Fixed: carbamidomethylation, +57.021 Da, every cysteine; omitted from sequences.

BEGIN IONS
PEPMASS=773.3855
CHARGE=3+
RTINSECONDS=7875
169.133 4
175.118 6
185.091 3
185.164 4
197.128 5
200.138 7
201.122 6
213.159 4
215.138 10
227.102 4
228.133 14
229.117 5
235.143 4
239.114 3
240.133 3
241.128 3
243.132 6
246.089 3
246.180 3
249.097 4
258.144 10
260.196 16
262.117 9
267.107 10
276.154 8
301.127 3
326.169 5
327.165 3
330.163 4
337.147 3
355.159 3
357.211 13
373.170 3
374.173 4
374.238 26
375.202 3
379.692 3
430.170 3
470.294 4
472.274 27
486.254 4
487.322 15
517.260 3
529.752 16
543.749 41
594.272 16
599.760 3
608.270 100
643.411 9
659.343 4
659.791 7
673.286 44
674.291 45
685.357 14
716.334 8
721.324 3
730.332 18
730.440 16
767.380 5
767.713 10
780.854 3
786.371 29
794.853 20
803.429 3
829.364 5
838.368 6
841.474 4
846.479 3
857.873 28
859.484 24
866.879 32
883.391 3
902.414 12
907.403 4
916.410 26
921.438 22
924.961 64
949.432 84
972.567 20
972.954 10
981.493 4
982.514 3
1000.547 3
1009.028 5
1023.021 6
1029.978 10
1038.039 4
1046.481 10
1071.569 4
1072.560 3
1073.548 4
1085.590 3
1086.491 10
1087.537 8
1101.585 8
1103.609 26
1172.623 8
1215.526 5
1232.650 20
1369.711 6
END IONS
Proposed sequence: TREGNDLYHEMIESGVINLK
Confidence: 0.99
PTMs: none
Elemental formula: C99H160N28O34S
Theoretical neutral mass: 2317.1372 Da
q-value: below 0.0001
Order not fixed by the main ion series: T1-D6, L19-K20
Fragment annotation:
ion	m/z
y(2)	260.196
y(3)	374.238
y(4)	487.322
y(6)	643.411
y(7)	730.440
y(8)	859.484
y(9)	972.567
y(10)	1103.609
y(11)	1232.650
y(12)	1369.711
y(12)++	685.357
b(6)	673.286
b(6)++	337.147
b(7)	786.371
b(8)	949.432
b(9)	1086.491
b(9)++	543.749
b(10)	1215.526
b(10)++	608.270
b(12)++	730.332
b(13)++	794.853
b(14)++	838.368
b(15)++	866.879
b(16)++	916.410
b(17)++	972.954
b(18)++	1029.978
y(3)-NH3	357.211
y(4)-NH3	470.294
y(8)-H2O	841.474
y(10)-H2O	1085.590
b(2)-NH3	241.128
b(10)-NH3++	599.760
b(12)-H2O++	721.324
b(14)-H2O++	829.364
b(15)-H2O++	857.873
b(16)-H2O++	907.403
a(8)	921.438
p-H2O+++	767.380
p-NH3+++	767.713
int VI-CO	185.164
int IN-CO	200.138
int DL-CO	201.122
int VI	213.159
int IE-CO	215.138
int IN	228.133
int DL	229.117
int HE-CO	239.114
int IE	243.132
int HE-H2O	249.097
int HE	267.107
int YH	301.127
int IES	330.163
int ESGV	373.170
int EMI	374.173
int YHE	430.170

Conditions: Sample from Sparus aurata. The protease here was trypsin. The peptides were measured on Q Exactive.